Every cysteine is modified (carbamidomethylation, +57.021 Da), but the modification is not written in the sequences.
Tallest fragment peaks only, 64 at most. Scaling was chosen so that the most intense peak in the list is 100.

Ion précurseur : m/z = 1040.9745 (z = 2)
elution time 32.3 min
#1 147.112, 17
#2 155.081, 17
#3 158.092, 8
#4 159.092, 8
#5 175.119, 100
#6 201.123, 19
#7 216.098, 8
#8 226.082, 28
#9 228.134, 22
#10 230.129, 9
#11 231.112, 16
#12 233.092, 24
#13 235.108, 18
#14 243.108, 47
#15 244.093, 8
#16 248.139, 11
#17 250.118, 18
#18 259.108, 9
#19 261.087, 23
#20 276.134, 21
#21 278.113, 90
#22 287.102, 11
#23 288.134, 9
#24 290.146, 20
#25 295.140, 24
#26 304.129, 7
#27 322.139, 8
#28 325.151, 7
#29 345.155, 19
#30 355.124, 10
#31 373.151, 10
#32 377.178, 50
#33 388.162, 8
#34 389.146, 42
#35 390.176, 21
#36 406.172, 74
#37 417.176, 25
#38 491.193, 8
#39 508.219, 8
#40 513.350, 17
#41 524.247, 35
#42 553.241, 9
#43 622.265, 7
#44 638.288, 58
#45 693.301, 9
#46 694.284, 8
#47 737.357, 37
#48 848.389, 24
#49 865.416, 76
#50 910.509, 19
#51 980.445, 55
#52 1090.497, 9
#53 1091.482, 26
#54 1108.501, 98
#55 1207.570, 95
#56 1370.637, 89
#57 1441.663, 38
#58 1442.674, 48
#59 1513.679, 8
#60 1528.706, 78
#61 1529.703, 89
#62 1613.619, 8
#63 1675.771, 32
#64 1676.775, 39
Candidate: YNQFSAYVQDQVNFSDR
Confidence in the match: 99%
Other candidates: none
Formula: C92H129N25O31 | Calculated mass: 2079.9286 Da | Bond coverage: 15 of 16 | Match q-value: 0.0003 | Precursor neutral mass: 2079.934 Da | Order not shown by the fragments: Y1-N2
Explained peaks: 175.119: y1, 290.146: y2, 377.178: y3, 524.247: y4, 638.288: y5, 737.357: y6, 865.416: y7, 980.445: y8, 1108.501: y9, 1207.570: y10, 1370.637: y11, 1441.663: y12, 1528.706: y13, 1675.771: y14, 278.113: b2, 406.172: b3, 553.241: b4, 158.092: y1-17, 848.389: y7-17, 1090.497: y9-18, 1091.482: y9-17, 261.087: b2-17, 388.162: b3-18, 389.146: b3-17, 622.265: b5-18, 693.301: b6-18, 694.284: b6-17, 250.118: a2, 216.098: internal-QD-28, 228.134: internal-VQ, 235.108: internal-FS, 243.108: internal-NQ, 244.093: internal-QD, 248.139: internal-QF-28, 276.134: internal-QF, 304.129: internal-SAY-18, 322.139: internal-SAY, 390.176: internal-NQF, 1442.674: y12+i, 1529.703: y13+i, 1676.775: y14+i

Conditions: Proteins were proteolysed with trypsin. Acquisition details: instrument Q Exactive, fragmentation HCD.